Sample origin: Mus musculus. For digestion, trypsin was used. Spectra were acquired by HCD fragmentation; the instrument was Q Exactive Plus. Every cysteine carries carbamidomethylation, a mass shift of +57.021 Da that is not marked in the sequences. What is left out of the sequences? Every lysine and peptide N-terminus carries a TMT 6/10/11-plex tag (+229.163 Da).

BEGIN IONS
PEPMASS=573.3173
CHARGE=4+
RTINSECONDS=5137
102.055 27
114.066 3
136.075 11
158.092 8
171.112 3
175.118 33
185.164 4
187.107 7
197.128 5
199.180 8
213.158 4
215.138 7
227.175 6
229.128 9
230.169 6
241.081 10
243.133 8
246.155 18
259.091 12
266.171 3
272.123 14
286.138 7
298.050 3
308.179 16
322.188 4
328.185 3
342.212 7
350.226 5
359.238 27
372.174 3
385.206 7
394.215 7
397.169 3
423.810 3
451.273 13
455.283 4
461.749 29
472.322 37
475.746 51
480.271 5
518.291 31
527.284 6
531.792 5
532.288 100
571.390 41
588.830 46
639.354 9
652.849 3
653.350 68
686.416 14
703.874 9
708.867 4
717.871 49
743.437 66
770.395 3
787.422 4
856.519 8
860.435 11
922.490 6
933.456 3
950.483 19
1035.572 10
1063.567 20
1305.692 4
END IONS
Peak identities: 175.118: y1; 246.155: y2; 359.238: y3; 472.322: y4; 571.390: y5; 686.416: y6; 743.437: y7; 856.519: y8; 322.188: b3 2+; 787.422: b5; 394.215: b5 2+; 950.483: b6; 475.746: b6 2+; 1063.567: b7; 532.288: b7 2+; 588.830: b8 2+; 1305.692: b9; 653.350: b9 2+; 717.871: b10 2+; 860.435: b13 2+; 158.092: y1-NH3; 229.128: y2-NH3; 342.212: y3-NH3; 770.395: b5-NH3; 385.206: b5-H2O 2+; 933.456: b6-NH3; 708.867: b10-H2O 2+; 922.490: a6; 1035.572: a7; 171.112: int IG; 185.164: int VL-CO; 199.180: int LI-CO; 213.158: int VL; 215.138: int IE-CO; 227.175: int LI; 241.081: int EE-H2O; 243.133: int IE; 259.091: int EE; 272.123: int GDV; 286.138: int IGD; 328.185: int DVL; 372.174: int IEE; 102.055: imm E; 136.075: imm Y; 230.169: tag ion
Best hit: RQESGYLIEEIGDVLLAR
Estimated confidence: high
Modifications: only the fixed ones
Chemical formula: C98[13C]4H169N26[15N]O32
Precursor mass error: -5.7 ppm
Explained intensity: 83%
Backbone bonds with an ion: 14 of 17
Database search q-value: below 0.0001
Protein match: Rho guanine nucleotide exchange factor 1 (Arhgef1, Q61210)
Residues: 481-498
Measured neutral mass: 2289.240 Da
Residues the ladder does not order: R1-E3, S4-G5